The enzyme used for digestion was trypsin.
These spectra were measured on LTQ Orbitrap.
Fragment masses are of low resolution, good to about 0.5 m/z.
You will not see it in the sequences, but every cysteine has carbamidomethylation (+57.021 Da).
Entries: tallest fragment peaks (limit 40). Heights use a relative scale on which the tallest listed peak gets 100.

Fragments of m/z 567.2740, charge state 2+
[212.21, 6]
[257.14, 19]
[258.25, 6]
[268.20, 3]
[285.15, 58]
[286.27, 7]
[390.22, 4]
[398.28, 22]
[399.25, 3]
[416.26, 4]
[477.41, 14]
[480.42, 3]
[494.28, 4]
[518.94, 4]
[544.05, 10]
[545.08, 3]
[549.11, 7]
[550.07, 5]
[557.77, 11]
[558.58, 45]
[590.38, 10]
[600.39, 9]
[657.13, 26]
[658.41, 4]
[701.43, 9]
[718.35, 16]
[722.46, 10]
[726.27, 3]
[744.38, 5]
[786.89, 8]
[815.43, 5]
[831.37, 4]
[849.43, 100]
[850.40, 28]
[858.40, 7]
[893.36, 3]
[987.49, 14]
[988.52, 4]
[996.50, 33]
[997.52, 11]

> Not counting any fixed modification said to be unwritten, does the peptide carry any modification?
None.

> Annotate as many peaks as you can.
{"y_3": 390.22, "y_4": 477.41, "y_5": 590.38, "y_6": 718.35, "y_7": 849.43, "y_8": 996.50, "b_2": 285.15, "b_3": 416.26, "b_6": 744.38, "b_7": 858.40, "b_8": 987.49, "b_8^2+": 494.28, "y_6-NH3": 701.43, "y_7-H2O": 831.37, "b_3-H2O": 398.28, "b_6-H2O": 726.27, "a_2": 257.14, "p-H2O^2+": 558.58, "b_3-H2O 13C": 399.25, "y_7 13C": 850.40, "b_8 13C": 988.52, "y_8 13C": 997.52}

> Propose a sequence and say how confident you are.
HFMQLSNEK
Estimated probability: 99%
Could also be: none

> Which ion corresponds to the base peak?
That peak, m/z 849.43, is y_7: the last 7 residues (MQLSNEK), charge 1+.